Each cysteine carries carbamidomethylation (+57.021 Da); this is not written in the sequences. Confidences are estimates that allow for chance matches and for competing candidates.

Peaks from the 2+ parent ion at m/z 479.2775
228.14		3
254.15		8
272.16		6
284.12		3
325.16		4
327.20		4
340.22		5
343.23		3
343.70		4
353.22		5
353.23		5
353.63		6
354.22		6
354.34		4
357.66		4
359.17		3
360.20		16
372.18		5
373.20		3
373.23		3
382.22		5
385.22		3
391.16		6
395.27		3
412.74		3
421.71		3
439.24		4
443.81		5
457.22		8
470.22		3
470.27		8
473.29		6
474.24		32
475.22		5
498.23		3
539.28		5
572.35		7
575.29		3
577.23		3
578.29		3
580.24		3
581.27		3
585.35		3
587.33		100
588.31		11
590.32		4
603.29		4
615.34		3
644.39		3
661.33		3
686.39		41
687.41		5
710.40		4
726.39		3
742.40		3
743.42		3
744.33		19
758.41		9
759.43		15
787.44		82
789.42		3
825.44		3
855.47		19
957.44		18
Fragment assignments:
mz,ion
360.20,y4
474.24,y5
587.33,y6
686.39,y7
343.70,y7++
787.44,y8
272.16,b3
457.22,y5-NH3
254.15,b3-H2O
353.22,b4-H2O
470.27,precursor-H2O++
327.20,internal-VLN
Possible identities:
  AVTVLNGAGR (prob. 99%)
Elemental formula: C40H72N14O13; Error: +0.1 ppm; Matched intensity: 54%; Cleavages seen: 5 of 9; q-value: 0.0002

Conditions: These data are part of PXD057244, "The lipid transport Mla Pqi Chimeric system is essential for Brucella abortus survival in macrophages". Organism of origin: Brucella abortus. Protease: trypsin. Instrument | timsTOF Pro.